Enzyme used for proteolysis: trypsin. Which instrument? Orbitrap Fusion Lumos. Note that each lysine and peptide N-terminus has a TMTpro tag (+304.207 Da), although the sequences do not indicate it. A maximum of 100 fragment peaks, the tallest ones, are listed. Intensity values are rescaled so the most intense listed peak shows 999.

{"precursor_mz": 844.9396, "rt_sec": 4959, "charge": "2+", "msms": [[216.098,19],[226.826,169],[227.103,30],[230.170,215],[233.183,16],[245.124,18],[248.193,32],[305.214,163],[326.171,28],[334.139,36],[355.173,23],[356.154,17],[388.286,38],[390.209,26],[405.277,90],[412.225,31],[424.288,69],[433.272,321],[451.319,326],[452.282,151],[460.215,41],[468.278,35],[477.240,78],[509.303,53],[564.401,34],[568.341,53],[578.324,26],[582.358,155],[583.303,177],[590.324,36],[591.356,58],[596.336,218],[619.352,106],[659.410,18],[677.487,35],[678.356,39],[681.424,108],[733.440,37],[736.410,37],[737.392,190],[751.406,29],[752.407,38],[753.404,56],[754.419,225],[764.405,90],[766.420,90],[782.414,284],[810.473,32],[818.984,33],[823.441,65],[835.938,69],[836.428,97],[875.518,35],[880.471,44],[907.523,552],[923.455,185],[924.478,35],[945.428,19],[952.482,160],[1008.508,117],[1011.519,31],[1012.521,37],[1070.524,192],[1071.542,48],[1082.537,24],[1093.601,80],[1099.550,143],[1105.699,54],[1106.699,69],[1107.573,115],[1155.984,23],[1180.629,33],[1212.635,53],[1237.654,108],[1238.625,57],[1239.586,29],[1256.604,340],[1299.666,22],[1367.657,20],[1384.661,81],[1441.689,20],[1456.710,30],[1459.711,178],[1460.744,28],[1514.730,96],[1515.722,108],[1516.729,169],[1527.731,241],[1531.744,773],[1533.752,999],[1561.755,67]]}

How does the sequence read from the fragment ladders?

With a charge of 2+, the precursor at m/z 844.9396 amounts to 1687.865 Da as a neutral molecule.

The y ladder begins at 19.018 (water plus a proton) and is read from the C-terminus:
y? 390.209: +371.191 = an unresolved gap
y? 477.240: +87.031 = S
y? 590.324: +113.084 = L/I
y? 737.392: +147.068 = F
y? 923.455: +186.063 = a mass that would fit W, or A + D, or E + G
y? 1070.524: +147.069 = F
y? 1256.604: +186.080 = W
Gap between the last y ion and the whole peptide (MH+): 432.27 = Q with the terminal +304.21

b-ion ladder, read starting at the N-terminus, from a single proton (1.007):
b1 433.272: +432.265 = Q with the terminal +304.21
b2 619.352: +186.080 = W
b3 766.420: +147.068 = F
b4 823.441: +57.021 = G
b5 952.482: +129.041 = E
b6 1099.550: +147.068 = F
b7 1212.635: +113.085 = L/I
b8 1299.666: +87.031 = S
Last b ion to whole peptide (MH+, less water): 371.20 = an unresolved gap

Reading, N- to C-terminus: QWFGEFLS[gap 371.191] (unresolved stretches are given as masses). L stands for leucine or isoleucine, which have the same mass.

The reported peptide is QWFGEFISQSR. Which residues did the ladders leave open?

371.191: QSR, 371.192 by calculation
The whole peptide comes to 1687.864 Da, against 1687.865 measured.

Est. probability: 99%
Ion assignments:
1256.60  y(10)
433.27  b(1)
1070.52  y(9)
737.39  y(6)
923.46  y(8)
305.21  whole tag
952.48  b(5)
1099.55  b(6)
619.35  b(2)
836.43  parent-NH3^2+
766.42  b(3)
405.28  a(1)
477.24  y(4)
835.94  parent-H2O^2+
823.44  b(4)
591.36  a(2)
1212.64  b(7)
460.22  y(4)-NH3
334.14  int. FGE
590.32  y(5)
1239.59  y(10)-NH3
390.21  y(3)
1299.67  b(8)
245.12  y(2)-NH3
Likely interfering peptide: FGSWPEVMK (2+, m/z 844.97): y(1) 451.32, b(2) 509.30, y(2) 582.36, b(3) 596.34, y(3) 681.42, b(4) 782.41, y(4) 810.47, y(5) 907.52, b(6) 1008.51, y(6) 1093.60, b(7) 1107.57, y(7) 1180.63, y(8) 1237.65, b(8) 1238.63